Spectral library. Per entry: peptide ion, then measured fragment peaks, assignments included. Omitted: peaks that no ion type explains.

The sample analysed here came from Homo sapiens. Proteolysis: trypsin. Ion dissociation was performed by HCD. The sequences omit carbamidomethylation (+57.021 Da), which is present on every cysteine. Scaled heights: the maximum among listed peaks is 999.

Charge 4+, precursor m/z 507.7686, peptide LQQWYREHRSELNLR
```text
60.0451: 37 <immonium S>
84.0448: 77 <immonium E-H2O>
86.0968: 999 <immonium L/I>
87.0556: 43 <immonium N>
101.0710: 64 <immonium Q>
102.0551: 32 <immonium E>
110.0713: 121 <immonium H>
136.0753: 231 <immonium Y>
159.0911: 18 <immonium W>
175.1186: 56 <y1>
225.1222: 46 <b2-NH3>
242.1492: 61 <b2>
437.2391: 19 <y10+++>
491.5960: 26 <y11+++>
491.9291: 29 <y11+++ iso1>
503.2650: 19 <p-H2O++++>
503.5127: 17 <p-NH3++++>
503.7625: 21 <p-NH3++++ iso1>
512.7851: 156 <y8++>
553.6204: 81 <y12+++>
596.3065: 542 <y13+++>
638.9922: 470 <y14+++>
```
Chance of being right: 95%

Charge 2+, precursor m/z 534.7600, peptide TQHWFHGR
```text
74.0607: 247 <a1>
84.0449: 91 <immonium Q-NH3>
101.0714: 79 <immonium Q>
110.0715: 999 <immonium H>
112.0873: 64 <immonium R-NH3>
175.1188: 199 <y1>
212.1027: 49 <b2-H2O>
213.0859: 34 <b2-NH3>
230.1132: 151 <b2>
232.1402: 159 <y2>
296.1516: 91 <int(HW-CO)>
324.1447: 142 <int(HW)>
349.1608: 91 <b3-H2O>
352.1723: 52 <y3-NH3>
367.1718: 301 <b3>
369.1993: 185 <y3>
420.2060: 631 <y6++>
475.7246: 83 <y7-NH3++>
516.2681: 486 <y4>
553.2464: 34 <b4>
685.3225: 42 <y5-NH3>
702.3461: 547 <y5>
839.4052: 334 <y6>
```
Chance of being right: 99%

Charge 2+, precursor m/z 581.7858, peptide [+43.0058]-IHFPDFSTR
```text
120.0807: 51 <immonium F>
129.1022: 102 <a1>
158.0923: 21 <y1-NH3>
175.1190: 113 <y1>
213.0863: 59 <int(PD)>
257.1396: 227 <int(HF-CO)>
259.1400: 17 <y2-NH3>
266.1612: 35 <a2>
285.1346: 203 <int(HF)>
294.1560: 532 <b2>
346.1718: 16 <y3-NH3>
360.1553: 46 <int(FPD)>
361.6772: 39 <y6++>
363.1986: 29 <y3>
413.2287: 20 <a3>
441.2231: 28 <b3>
447.1863: 28 <int(PDFS)>
503.7404: 59 <y8++>
510.2667: 448 <y4>
608.2654: 23 <y5-NH3>
625.2951: 51 <y5>
704.3374: 19 <y6-H2O>
705.3194: 57 <y6-NH3>
722.3465: 999 <y6>
851.4011: 18 <y7-H2O>
852.3864: 32 <y7-NH3>
869.4150: 490 <y7>
1006.4734: 17 <y8>
```
Chance of being right: 99%

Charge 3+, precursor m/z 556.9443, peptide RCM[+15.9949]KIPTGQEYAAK
```text
129.1025: 658 <y1-H2O>
130.0865: 235 <y1-NH3>
136.0759: 86 <immonium Y>
147.1130: 435 <y1>
171.1129: 86 <int(PT-CO)>
199.1081: 99 <int(PT)>
218.1498: 160 <y2>
296.6387: 169 <b4++>
344.1752: 317 <b5-H2O++>
353.1803: 612 <b5++>
452.2489: 110 <y4>
464.1767: 193 <b3>
482.7410: 761 <y9++>
528.2730: 216 <b4-CH4SO>
535.6125: 654 <p-CH4SO+++>
539.2794: 151 <y10++>
550.9467: 190 <p-H2O+++>
551.2727: 51 <p-NH3+++>
592.2708: 487 <b4>
609.2903: 130 <b10++>
641.3572: 166 <b5-CH4SO>
676.2946: 55 <int(PTGQEY)>
677.3640: 240 <a5>
705.3542: 308 <b5>
726.3423: 94 <b12++>
766.3740: 280 <y7>
867.4232: 266 <y8>
964.4715: 999 <y9>
```
Chance of being right: 99%